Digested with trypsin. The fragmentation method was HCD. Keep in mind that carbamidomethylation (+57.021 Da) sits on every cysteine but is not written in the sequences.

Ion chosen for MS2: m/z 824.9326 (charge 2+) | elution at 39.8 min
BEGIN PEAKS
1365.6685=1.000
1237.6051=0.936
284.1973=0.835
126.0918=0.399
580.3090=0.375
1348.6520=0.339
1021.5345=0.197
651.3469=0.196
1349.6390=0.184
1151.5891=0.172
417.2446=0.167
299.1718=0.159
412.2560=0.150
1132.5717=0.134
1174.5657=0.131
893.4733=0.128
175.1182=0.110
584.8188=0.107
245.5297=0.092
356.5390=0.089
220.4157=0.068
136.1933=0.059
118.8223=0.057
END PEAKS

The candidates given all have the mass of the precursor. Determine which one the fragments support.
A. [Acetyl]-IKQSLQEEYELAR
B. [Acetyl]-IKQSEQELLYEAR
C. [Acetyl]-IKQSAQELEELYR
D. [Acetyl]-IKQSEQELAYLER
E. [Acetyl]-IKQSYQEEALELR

Candidate D: [Acetyl]-IKQSEQELAYLER. Matched b and y ions per candidate: 6 for A, 8 for B, 6 for C, 10 for D and 6 for E.

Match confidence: confident, 99%
Explained peaks:
175.1182,y_1+
417.2446,y_3+
580.3090,y_4+
651.3469,y_5+
893.4733,y_7+
1021.5345,y_8+
1237.6051,y_10+
1365.6685,y_11+
284.1973,b_2+
412.2560,b_3+
1132.5717,y_9-H2O+